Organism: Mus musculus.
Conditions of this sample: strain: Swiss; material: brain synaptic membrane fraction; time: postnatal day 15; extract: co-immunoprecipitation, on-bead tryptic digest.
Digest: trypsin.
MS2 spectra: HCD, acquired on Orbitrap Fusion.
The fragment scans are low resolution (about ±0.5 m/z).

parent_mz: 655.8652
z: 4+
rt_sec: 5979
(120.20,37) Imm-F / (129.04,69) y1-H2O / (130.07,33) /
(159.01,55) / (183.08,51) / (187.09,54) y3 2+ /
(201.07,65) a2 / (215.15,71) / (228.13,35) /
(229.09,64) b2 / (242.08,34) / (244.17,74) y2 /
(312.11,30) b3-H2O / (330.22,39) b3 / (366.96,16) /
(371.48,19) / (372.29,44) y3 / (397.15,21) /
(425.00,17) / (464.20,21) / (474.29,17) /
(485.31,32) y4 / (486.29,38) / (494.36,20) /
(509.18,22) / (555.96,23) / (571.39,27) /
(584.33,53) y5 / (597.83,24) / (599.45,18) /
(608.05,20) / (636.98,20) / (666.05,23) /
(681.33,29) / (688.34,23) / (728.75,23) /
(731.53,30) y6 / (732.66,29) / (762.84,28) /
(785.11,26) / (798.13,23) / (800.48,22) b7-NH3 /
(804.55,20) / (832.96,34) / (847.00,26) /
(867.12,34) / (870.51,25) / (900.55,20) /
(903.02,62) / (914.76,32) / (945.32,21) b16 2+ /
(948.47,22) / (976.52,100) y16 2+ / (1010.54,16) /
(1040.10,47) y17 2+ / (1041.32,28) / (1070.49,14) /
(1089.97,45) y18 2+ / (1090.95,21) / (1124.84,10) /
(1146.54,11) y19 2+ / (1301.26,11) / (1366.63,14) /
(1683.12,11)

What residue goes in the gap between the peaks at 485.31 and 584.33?
The peaks are 99.02 apart, matching valine (V) with residue mass 99.07.

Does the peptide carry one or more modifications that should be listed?
Nope.

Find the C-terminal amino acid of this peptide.
Lysine, written K.

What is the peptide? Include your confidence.
LDTLVQFPIRDLDFSEFVIKPK (0.99)